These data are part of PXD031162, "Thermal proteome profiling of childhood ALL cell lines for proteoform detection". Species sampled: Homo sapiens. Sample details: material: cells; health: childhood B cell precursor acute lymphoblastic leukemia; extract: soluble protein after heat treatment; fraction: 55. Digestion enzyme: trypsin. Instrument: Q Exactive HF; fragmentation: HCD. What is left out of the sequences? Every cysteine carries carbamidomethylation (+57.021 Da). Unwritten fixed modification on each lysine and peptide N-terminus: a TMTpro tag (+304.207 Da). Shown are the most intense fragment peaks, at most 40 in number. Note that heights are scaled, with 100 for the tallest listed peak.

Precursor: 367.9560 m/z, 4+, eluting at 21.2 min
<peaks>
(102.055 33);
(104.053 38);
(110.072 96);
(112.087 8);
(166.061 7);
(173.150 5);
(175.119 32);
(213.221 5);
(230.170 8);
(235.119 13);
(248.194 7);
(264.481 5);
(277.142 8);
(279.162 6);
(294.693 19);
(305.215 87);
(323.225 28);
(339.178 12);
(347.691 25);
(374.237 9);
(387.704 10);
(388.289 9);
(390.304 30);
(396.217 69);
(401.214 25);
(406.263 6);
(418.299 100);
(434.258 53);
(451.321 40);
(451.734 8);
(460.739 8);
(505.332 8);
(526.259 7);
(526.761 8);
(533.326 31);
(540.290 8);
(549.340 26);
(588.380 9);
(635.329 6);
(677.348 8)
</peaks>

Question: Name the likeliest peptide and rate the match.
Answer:
1) LMEPHRPER, probability 0.99

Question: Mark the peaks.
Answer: 418.299 = b1 | 110.072 = H immonium | 305.215 = whole tag | 396.217 = y6^2 | 104.053 = M immonium | 102.055 = E immonium | 175.119 = y1 | 390.304 = a1 | 549.340 = b2 | 347.691 = y5^2 | 401.214 = y3 | 235.119 = internal PH | 339.178 = y5-17^2 | 387.704 = y6-17^2 | 677.348 = y5-17 | 112.087 = R-17 immonium | 526.761 = y8^2+i | 460.739 = y7^2 | 451.734 = y7-18^2 | 540.290 = y4-17 | 526.259 = y8^2 | 279.162 = y4^2 | 264.481 = y6^3

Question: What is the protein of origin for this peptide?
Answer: Protein phosphatase 1F (PPM1F, P49593), residues 288 to 296.

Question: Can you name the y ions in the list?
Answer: y1, y3, y4, y5, y6, y7 and y8.

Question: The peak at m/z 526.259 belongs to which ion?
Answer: The peak at m/z 526.259 is y8^2: the last 8 residues (MEPHRPER), charge 2+.

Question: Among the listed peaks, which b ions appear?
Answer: b1 and b2.